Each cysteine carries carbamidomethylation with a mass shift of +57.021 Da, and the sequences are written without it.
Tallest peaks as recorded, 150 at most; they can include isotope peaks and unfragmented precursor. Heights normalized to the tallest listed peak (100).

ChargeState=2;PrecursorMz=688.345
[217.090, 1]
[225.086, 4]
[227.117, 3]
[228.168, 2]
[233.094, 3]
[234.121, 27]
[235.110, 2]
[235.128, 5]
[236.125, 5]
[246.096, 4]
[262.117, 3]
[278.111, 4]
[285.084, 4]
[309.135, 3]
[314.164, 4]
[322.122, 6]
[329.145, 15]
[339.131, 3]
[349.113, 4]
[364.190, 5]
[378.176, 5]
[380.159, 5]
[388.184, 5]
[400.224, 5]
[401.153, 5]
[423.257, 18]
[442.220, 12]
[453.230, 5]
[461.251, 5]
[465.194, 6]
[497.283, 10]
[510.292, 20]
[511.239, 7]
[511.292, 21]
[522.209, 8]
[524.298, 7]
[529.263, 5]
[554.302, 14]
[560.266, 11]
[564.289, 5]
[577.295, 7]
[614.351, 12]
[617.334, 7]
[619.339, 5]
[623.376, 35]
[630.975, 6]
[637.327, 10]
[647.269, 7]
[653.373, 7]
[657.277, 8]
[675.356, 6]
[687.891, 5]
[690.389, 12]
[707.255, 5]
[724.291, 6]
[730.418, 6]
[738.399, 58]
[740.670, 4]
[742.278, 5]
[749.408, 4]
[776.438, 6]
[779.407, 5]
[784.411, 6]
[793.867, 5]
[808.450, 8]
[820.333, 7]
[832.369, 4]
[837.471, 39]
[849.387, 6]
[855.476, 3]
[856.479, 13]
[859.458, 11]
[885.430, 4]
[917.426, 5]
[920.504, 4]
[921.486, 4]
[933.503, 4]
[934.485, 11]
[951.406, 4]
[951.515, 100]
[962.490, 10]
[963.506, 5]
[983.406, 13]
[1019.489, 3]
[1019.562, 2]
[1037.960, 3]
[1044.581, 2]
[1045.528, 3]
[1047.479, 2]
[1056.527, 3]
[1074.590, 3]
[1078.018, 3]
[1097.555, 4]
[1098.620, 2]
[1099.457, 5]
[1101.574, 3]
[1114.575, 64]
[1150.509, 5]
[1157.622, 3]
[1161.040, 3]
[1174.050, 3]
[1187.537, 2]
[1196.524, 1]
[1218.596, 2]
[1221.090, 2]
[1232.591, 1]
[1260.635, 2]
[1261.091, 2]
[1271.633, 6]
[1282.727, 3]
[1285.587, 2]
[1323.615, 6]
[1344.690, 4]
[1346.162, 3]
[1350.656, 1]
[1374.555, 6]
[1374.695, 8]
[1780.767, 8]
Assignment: NFYNVDISYLK (confidence 0.99)
PTMs: none | Formula: C65H94N14O19 | Theoretical neutral mass: 1374.6820 Da | Matched intensity: 42% | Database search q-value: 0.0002 | Protein: Cathepsin B (Ctsb, P10605) | Species: Mus musculus | Neutral mass: 1374.675 Da
Interpreted peaks: 423.257 [y3]; 510.292 [y4]; 623.376 [y5]; 738.399 [y6]; 837.471 [y7]; 951.515 [y8]; 1114.575 [y9]; 262.117 [b2]; 933.503 [y8-18]; 934.485 [y8-17]; 1097.555 [y9-17]; 234.121 [a2]; 278.111 [internal YN]; 329.145 [internal NVD]

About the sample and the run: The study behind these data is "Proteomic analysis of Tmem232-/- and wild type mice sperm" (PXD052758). Sample origin: Mus musculus. Digestion protease: trypsin. Source instrument: timsTOF Pro. Processing: isotope clusters collapsed and converted to charge 1; other peaks left as measured.